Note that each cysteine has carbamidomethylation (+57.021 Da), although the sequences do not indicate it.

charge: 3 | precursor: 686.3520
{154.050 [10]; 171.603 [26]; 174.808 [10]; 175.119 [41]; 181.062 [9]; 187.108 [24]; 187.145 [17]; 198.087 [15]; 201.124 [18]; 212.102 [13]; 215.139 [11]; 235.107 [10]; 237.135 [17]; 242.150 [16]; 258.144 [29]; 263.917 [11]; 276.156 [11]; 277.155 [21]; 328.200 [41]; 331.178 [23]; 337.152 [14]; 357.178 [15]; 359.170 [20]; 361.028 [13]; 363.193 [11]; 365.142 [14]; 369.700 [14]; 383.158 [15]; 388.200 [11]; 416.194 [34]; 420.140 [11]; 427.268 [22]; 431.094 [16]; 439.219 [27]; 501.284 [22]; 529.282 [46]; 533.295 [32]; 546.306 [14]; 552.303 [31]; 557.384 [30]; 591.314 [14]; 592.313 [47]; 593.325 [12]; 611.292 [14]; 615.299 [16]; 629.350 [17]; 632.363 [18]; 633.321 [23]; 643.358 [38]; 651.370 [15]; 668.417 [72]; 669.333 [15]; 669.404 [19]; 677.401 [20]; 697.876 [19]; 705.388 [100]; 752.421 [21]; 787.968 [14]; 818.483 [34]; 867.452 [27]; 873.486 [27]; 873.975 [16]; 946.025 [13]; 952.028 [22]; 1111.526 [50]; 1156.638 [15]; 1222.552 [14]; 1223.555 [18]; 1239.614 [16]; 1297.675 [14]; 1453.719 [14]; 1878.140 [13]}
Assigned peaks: {"276.16": "y2", "439.22": "y3", "552.30": "y4", "651.37": "y5", "752.42": "y6", "867.45": "y7", "1111.53": "y9", "592.31": "b6", "705.39": "b7", "818.48": "b8", "258.14": "y2-18", "1222.55": "y10-17", "611.29": "y10-18^2+", "677.40": "a7", "357.18": "int LQD", "1223.56": "y10-17 M+1"}
Best hit: KVSGGYLLQDEDTVLYEK (99%)
Elemental formula: C92H145N21O32
Matched intensity: 30%
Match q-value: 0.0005
Neutral mass: 2056.034 Da
Order not fixed by the main ion series: K1-Y6, D10-E11, E17-K18

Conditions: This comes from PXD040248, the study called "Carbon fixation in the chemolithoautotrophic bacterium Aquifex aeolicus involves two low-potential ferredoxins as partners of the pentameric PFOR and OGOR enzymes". Taxon: Aquifex aeolicus. Cells lysed, total soluble and membrane proteins solubilised in 5% SDS, trypsin digested on S-Trap micro columns; nano-LC C18 (EASY-spray) on Q Exactive Plus, top-10 data-dependent acquisition, Proteome Discoverer/Sequest search. Recorded for this sample: strain: VF5; material: cells; medium: SME mineral medium with H2/CO2 and thiosulfate; time: late exponential phase; extract: soluble fraction. For digestion, trypsin was used. Note that fragmentation was by HCD.